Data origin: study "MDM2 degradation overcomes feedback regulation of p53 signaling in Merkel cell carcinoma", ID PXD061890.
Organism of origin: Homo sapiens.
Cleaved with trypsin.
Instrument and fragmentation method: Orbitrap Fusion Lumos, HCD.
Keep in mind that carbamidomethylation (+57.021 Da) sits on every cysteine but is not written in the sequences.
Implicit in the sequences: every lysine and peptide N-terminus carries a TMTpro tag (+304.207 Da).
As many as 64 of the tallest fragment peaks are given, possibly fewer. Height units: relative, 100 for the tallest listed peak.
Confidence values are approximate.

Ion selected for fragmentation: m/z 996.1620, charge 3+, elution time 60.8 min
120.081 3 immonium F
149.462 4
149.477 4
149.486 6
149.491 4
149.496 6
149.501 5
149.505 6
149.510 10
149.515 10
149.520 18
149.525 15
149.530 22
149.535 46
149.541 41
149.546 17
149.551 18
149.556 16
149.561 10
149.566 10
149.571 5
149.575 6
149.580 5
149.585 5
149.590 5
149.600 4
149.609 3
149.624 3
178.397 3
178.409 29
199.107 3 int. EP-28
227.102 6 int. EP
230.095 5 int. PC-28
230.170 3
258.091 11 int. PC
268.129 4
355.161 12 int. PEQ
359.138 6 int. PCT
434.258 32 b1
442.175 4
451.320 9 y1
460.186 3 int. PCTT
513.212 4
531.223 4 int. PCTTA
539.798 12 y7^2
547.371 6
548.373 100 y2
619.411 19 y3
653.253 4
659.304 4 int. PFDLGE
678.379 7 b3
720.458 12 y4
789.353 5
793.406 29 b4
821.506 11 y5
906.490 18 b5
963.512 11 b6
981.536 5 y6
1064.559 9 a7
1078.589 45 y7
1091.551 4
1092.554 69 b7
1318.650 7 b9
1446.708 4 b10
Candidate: EPFDLGEPEQSNGGFPCTTAPK [0.99]
Mods: only the fixed ones; Formula: C119[13C]14H202N28[15N]4O43S; Monoisotopic mass: 2985.4675 Da; Precursor mass error: -1.1 ppm; Explained intensity: 55%; Cleavages seen: 15 of 21; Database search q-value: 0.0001; Protein match: Endophilin-A2 (SH3GL1, Q99961); Location: 261-282